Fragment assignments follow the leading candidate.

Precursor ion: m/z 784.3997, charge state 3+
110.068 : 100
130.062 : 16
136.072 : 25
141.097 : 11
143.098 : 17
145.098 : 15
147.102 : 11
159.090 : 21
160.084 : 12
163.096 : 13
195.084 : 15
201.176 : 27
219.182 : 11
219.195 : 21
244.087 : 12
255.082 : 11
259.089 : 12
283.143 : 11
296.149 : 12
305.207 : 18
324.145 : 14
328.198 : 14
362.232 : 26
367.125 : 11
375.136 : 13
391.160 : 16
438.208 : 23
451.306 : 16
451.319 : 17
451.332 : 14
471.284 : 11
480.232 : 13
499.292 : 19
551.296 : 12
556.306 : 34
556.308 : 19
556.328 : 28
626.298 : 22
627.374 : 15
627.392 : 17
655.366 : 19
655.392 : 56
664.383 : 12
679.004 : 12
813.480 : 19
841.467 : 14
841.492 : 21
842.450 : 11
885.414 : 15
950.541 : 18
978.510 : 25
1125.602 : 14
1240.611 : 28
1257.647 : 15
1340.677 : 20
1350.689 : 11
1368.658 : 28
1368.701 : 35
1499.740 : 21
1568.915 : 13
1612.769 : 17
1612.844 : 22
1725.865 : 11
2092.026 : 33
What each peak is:
| m/z | ion |
|---|---|
| 626.298 | y7 |
| 362.232 | b1 |
| 499.292 | b2 |
| 556.308 | b3 |
| 655.392 | b4 |
| 328.198 | b4++ |
| 841.467 | b5 |
| 978.510 | b6 |
| 1125.602 | b7 |
| 1240.611 | b8 |
| 1368.658 | b9 |
| 1499.740 | b10 |
| 1612.769 | b11 |
| 1725.865 | b12 |
| 2092.026 | b16 |
| 1350.689 | b9-H2O |
| 1340.677 | a9 |
| 375.136 | DQM internal |
| 391.160 | FDQ internal |
| 480.232 | HGVW internal |
| 159.090 | Imm-W |
Peptide: [iTRAQ8plex]-GHGVWHFDQMLLHGDGVAA
Confidence: 99%
Mods: an iTRAQ 8-plex tag on the N-terminus; Error: +8.0 ppm; Bonds covered: 13 of 18; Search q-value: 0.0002; Measured neutral mass: 2350.177 Da

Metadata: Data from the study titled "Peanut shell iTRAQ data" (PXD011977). Sample: Arachis hypogaea. The peptides come from proteins digested with trypsin. The peptides were measured on TripleTOF 5600.